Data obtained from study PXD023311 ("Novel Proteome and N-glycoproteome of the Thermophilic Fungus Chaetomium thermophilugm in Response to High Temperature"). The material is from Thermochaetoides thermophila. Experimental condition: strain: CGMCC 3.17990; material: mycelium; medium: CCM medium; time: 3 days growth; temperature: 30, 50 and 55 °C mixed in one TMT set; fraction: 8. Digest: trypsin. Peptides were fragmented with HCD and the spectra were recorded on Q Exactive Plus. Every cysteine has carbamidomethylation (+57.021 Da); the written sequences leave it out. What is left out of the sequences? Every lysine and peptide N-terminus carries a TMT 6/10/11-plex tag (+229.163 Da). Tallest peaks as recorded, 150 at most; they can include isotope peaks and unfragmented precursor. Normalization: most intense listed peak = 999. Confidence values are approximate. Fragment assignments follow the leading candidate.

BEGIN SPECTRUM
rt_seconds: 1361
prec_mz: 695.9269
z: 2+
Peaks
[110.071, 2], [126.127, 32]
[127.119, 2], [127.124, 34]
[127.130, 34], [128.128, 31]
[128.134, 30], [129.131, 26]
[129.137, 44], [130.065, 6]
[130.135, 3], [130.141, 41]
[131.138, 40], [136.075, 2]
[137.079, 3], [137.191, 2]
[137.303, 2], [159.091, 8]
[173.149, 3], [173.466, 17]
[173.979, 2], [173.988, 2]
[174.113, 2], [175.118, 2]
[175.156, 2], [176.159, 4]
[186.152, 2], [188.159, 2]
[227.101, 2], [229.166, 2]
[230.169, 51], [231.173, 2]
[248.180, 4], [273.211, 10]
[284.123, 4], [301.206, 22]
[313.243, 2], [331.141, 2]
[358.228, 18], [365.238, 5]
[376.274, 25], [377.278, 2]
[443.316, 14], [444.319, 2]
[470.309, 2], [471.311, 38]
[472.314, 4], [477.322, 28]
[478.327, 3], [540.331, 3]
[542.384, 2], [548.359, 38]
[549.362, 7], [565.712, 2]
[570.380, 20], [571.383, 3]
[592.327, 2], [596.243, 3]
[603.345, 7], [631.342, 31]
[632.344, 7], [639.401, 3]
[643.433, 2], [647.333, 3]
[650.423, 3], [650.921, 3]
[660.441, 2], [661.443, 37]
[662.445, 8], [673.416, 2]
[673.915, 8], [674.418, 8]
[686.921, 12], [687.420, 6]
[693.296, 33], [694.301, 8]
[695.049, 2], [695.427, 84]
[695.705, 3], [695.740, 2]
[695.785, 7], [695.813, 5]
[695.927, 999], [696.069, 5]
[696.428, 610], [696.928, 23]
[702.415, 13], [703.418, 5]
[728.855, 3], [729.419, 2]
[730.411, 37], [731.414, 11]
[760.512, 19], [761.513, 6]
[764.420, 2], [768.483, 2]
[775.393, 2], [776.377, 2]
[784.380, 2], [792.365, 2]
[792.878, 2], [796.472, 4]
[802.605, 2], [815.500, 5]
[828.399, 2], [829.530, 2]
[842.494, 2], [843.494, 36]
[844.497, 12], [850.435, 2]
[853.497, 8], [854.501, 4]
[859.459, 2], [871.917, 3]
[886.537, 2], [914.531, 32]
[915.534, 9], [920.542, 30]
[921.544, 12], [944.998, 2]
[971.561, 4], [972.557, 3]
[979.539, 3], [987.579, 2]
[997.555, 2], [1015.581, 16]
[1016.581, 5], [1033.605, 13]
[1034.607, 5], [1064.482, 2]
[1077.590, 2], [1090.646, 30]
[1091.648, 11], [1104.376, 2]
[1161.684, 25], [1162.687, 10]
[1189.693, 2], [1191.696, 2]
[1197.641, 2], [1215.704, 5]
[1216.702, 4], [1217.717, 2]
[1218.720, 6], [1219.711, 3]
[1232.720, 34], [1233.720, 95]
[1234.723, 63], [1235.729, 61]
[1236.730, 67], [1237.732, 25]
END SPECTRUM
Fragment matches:
  695.927 prec++
  696.428 prec++ M+1
  230.169 intact tag
  129.137 reporter ion
  130.141 reporter ion
  131.138 reporter ion
  548.359 y3+
  471.311 b3+
  661.443 y4+
  730.411 b5+
  843.494 b6+
  127.124 reporter ion
  127.130 reporter ion
  126.127 reporter ion
  914.531 b7+
  128.128 reporter ion
  631.342 b4+
  128.134 reporter ion
  920.542 y6+
  1090.646 y8+
  477.322 y2+
  129.131 reporter ion
  376.274 y1+
  696.928 prec++ M+2
  301.206 b1+
  760.512 y5+
  358.228 b2+
  1015.581 b8+
  443.316 a3+
  702.415 a5+
  686.921 prec-H2O++
  844.497 b6+ M+1
  921.544 y6+ M+1
  731.414 b5+ M+1
  1091.648 y8+ M+1
  273.211 a1+
  915.534 b7+ M+1
  662.445 y4+ M+1
  603.345 a4+
  632.344 b4+ M+1
  549.362 y3+ M+1
  687.420 prec-H2O++ M+1
  761.513 y5+ M+1
  1016.581 b8+ M+1
  815.500 a6+
  703.418 a5+ M+1
  472.314 b3+ M+1
  478.327 y2+ M+1
  130.135 reporter ion
  987.579 a8+
  886.537 a7+
  231.173 intact tag M+1
  643.433 y4-H2O+
  331.141 int(GLC)
  444.319 a3+ M+1
  377.278 y1+ M+1
  127.119 reporter ion
Sequence: AGLCVLATK
Conf.: almost certain, 99%
Alternatives: -
Calculated monoisotopic mass: 1389.8420 Da
Share of listed intensity explained: 77%
Backbone bonds with an ion: 8 of 8
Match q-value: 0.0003
Protein: Vesicular-fusion protein sec17-like protein (CTHT_0008760, G0S051)
Protein positions: 204-212
Species: Chaetomium thermophilum
Precursor neutral mass: 1389.839 Da